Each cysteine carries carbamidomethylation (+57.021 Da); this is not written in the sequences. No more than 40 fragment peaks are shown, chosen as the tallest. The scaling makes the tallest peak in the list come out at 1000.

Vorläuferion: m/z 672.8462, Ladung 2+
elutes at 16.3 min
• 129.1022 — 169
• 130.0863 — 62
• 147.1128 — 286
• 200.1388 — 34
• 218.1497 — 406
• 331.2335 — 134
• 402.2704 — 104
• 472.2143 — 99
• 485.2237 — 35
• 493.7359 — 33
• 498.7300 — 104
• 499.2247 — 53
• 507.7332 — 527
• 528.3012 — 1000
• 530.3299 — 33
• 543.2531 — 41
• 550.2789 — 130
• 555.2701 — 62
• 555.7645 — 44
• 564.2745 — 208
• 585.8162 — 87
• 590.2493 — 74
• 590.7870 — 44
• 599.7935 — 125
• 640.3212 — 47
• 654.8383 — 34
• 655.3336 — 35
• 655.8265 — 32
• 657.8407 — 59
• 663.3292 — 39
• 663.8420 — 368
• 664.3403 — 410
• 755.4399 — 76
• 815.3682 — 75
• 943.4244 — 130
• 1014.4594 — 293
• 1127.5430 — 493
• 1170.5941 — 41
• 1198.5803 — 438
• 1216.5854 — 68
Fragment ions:
ion	m/z
y1 +K	147.1128
y2 +A	218.1497
y3 +L	331.2335
y4 +A	402.2704
y5 +Q	530.3299
y8 +GPA	755.4399
y11 2+ +GSR	528.3012
y12 2+ +D	585.8162
b6	590.2493
b9 +GPA	815.3682
b10 +Q	943.4244
b10 2+	472.2143
b11 +A	1014.4594
b11 2+	507.7332
b12 +L	1127.5430
b12 2+	564.2745
b13 +A	1198.5803
b13 2+	599.7935
y1-H2O	129.1022
y1-NH3	130.0863
y2-H2O	200.1388
b11-H2O 2+	498.7300
b11-NH3 2+	499.2247
b12-H2O 2+	555.2701
b12-NH3 2+	555.7645
b13-H2O 2+	590.7870
prec-H2O 2+	663.8420
prec-H2O 2+ isotope	664.3403
Proposed peptides: {"SSDGSRGPAQALAK": 0.99}
Mods: none | Calculated mass: 1343.6793 Da | Explained intensity: 91% | Bond coverage: 8 of 13

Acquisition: The sample: run type: standard. Peptides were fragmented with HCD. No biological sample was used; the peptides were synthesised.